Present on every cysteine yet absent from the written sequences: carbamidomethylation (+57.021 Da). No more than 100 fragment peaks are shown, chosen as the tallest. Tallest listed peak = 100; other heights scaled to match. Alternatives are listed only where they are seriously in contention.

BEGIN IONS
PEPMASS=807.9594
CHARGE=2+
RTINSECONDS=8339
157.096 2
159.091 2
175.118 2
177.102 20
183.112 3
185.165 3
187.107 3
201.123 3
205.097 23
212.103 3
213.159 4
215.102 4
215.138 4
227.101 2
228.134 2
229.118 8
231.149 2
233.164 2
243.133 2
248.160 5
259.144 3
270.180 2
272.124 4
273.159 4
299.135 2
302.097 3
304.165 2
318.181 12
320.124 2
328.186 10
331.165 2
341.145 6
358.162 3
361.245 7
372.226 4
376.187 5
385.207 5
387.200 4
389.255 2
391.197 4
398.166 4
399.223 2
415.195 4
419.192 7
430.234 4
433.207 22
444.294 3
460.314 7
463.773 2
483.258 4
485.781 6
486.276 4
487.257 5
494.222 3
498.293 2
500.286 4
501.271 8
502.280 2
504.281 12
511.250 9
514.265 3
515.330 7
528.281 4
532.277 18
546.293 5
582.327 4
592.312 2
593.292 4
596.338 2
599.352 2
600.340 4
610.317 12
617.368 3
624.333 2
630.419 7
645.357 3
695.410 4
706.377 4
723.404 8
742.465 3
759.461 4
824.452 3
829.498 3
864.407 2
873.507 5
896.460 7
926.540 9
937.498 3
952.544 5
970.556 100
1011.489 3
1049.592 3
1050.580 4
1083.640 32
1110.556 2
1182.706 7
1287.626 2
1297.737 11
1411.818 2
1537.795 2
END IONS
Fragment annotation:
m/z 248.160: y2 +TK
m/z 361.245: y3 +L
m/z 460.314: y4 +V
m/z 630.419: y6 +GL
m/z 759.461: y7 +E
m/z 873.507: y8 +N
m/z 970.556: y9 +P
m/z 485.781: y9 2+
m/z 1083.640: y10 +L
m/z 1182.706: y11 +V
m/z 1297.737: y12 +D
m/z 205.097: b2 +GF
m/z 318.181: b3 +L
m/z 433.207: b4 +D
m/z 532.277: b5 +V
m/z 645.357: b6 +L
m/z 952.544: y9-H2O
m/z 415.195: b4-H2O
m/z 514.265: b5-H2O
m/z 177.102: a2
m/z 504.281: a5
m/z 617.368: a6
m/z 185.165: internal VL-CO
m/z 187.107: internal DV-CO
m/z 201.123: internal LD-CO
m/z 212.103: internal PN
m/z 213.159: internal VL
m/z 215.102: internal DV
m/z 215.138: internal LT
m/z 229.118: internal LD
m/z 270.180: internal GLV
m/z 328.186: internal LDV
m/z 341.145: internal PNE
m/z 376.187: internal FLD
m/z 398.166: internal PNEG
m/z 399.223: internal EGLV
m/z 511.250: internal PNEGL
m/z 610.317: internal PNEGLV
Possible sequences:
- GFLDVLPNEGLVLTK, almost certain, 99%
Modifications: none; Elemental formula: C75H123N17O22; Calculated monoisotopic mass: 1613.9029 Da; Mass error: +0.9 ppm; Matched intensity: 65%; Protein: DUF505 domain-containing protein (aq_752, O66955); Residues: 537-551; Protein's organism: Aquifex aeolicus; Observed mass: 1613.904 Da

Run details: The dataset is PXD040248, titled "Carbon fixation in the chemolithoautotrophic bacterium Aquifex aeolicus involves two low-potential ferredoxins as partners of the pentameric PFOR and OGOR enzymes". Sample origin: Aquifex aeolicus. Recorded for this sample: strain: VF5; material: cells; medium: SME mineral medium with thiosulfate under H2/CO2; time: late exponential phase; extract: total protein extract (5% SDS), S-Trap digestion. Protease used: trypsin. For these measurements the instrument was Q Exactive and fragmentation was done by HCD.